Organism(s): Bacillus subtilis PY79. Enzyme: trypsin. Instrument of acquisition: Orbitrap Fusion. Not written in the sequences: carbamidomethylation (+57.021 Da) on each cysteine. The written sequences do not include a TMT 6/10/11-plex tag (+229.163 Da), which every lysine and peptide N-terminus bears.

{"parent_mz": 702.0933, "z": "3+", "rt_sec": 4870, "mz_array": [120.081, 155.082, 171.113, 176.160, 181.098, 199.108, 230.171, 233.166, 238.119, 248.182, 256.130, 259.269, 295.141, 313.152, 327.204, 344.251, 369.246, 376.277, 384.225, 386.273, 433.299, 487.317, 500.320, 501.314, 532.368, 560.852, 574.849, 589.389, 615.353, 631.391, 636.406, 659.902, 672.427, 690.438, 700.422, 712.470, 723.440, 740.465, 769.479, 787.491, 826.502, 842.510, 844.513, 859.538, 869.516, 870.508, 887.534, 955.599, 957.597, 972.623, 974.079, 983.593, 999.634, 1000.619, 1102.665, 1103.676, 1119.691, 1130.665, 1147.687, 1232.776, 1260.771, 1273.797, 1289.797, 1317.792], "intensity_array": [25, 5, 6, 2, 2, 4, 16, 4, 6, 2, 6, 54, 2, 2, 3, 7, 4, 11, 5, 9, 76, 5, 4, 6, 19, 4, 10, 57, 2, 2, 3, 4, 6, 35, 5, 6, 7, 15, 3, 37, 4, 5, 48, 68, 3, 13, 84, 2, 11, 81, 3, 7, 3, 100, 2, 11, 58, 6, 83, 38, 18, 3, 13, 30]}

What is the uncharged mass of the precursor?
Applying (m/z − 1.00728) × 3 yields 2103.258 Da.

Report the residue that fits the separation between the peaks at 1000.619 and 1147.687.
Peak-to-peak difference 147.068; matches phenylalanine (F), residue mass 147.068.

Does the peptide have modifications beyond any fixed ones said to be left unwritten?
No, there is none to report.

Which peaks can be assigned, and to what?
1000.619: b7, 887.534: b6, 1147.687: b8, 972.623: a7, 433.299: y2, 859.538: a6, 1119.691: a8, 589.389: y4, 844.513: y7, 1232.776: a9, 787.491: y6, 690.438: y5, 1317.792: b10, 120.081: F immonium, 532.368: y3, 1260.771: b9, 230.171: whole tag, 740.465: b5, 870.508: b6-NH3, 1289.797: a10, 376.277: y1, 957.597: y8, 386.273: b1, 983.593: b7-NH3, 723.440: b5-NH3, 672.427: y5-H2O, 256.130: int GPT, 171.113: int IG, 238.119: int GPT-H2O, 1130.665: b8-NH3, 712.470: a5, 155.082: int GP, 199.108: int PT, 826.502: y7-H2O, 636.406: b4-NH3, 769.479: y6-H2O, 869.516: b6-H2O, 181.098: int PT-H2O, 313.152: int GPTG, 615.353: int PIGSFI

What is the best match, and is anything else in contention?
  RPIGSFIFLGPTGVGK [99%]